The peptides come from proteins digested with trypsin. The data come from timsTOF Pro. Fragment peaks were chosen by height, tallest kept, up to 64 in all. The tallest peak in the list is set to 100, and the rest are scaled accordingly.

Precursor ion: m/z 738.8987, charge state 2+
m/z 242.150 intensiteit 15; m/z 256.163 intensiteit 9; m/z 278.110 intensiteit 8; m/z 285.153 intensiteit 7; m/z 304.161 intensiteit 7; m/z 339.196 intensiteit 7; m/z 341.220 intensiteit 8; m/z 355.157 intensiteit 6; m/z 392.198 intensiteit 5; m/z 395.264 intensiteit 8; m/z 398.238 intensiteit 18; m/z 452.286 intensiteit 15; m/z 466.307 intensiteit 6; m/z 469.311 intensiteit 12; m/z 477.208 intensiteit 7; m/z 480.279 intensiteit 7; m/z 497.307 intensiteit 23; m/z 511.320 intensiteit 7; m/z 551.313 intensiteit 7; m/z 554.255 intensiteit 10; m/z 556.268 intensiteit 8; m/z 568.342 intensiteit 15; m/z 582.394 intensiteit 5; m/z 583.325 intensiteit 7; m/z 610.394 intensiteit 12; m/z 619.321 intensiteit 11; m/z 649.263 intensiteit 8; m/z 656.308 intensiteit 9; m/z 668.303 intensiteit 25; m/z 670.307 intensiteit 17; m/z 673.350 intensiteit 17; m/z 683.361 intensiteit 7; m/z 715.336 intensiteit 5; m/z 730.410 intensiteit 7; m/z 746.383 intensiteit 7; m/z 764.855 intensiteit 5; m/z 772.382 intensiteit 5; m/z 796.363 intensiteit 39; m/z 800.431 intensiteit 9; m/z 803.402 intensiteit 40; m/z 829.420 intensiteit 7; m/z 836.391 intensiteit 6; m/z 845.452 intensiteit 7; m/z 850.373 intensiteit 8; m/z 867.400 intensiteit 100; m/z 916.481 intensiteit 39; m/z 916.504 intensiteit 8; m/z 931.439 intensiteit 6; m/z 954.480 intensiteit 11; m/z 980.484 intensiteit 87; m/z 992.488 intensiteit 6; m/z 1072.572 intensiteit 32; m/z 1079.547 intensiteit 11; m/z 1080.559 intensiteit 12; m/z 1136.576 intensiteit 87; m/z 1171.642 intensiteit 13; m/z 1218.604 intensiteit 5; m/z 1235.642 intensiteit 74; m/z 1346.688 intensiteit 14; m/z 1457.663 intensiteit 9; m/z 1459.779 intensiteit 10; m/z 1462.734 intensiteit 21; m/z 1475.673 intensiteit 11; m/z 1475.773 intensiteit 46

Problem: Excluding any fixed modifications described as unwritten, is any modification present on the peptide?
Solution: Yep: oxidation on M11.

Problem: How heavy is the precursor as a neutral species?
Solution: The value is 1475.783 Da, the product of (m/z − 1.00728) and 2.

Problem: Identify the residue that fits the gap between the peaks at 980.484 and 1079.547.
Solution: They sit 99.063 apart, and that matches valine (V) (residue mass 99.068).

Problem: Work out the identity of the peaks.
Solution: 554.255 (y4+), 668.303 (y5+), 796.363 (y6+), 867.400 (y7+), 980.484 (y8+), 1079.547 (y9+), 1136.576 (y10+), 1235.642 (y11+), 242.150 (b2+), 341.220 (b3+), 398.238 (b4+), 497.307 (b5+), 610.394 (b6+), 803.402 (y7-CH4SO+), 850.373 (y7-NH3+), 916.481 (y8-CH4SO+), 1072.572 (y10-CH4SO+), 1171.642 (y11-CH4SO+), 1218.604 (y11-NH3+), 1346.688 (y12-NH3+), 480.279 (b5-NH3+), 469.311 (a5+), 582.394 (a6+), 256.163 (internal VGV), 285.153 (internal QVG), 477.208 (internal AQNY), 1080.559 (y9+ 13C)

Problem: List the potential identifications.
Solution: IQVGVLAQNYM(+15.99)PK
Match confidence: 99%

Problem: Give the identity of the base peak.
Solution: m/z 867.400 represents y7+, namely the last 7 residues (AQNYMPK), charge 1+.